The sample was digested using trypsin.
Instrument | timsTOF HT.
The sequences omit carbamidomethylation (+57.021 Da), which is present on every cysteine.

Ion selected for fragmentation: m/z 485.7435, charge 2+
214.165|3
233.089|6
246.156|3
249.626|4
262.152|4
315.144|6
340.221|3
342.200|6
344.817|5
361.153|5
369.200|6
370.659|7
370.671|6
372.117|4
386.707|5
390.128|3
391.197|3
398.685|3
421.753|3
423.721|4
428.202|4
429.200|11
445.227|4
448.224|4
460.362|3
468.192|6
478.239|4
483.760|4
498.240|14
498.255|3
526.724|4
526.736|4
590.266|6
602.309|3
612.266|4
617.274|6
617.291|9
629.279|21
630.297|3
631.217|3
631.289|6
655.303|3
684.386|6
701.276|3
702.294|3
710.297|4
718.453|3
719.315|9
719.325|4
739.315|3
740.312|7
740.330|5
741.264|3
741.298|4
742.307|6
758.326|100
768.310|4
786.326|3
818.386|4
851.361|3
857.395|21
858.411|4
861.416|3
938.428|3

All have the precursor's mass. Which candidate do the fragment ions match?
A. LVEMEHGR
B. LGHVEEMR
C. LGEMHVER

(A)

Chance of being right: 99%
Annotated peaks: 758.326 -> y(6), 629.279 -> y(5), 857.395 -> y(7), 498.240 -> y(4), 429.200 -> y(7)²⁺, 370.659 -> y(6)-H2O²⁺, 740.312 -> y(6)-H2O, 369.200 -> y(3), 315.144 -> y(5)²⁺, 342.200 -> b(3), 741.298 -> y(6)-NH3, 249.626 -> y(4)²⁺, 612.266 -> y(5)-NH3, 398.685 -> b(7)²⁺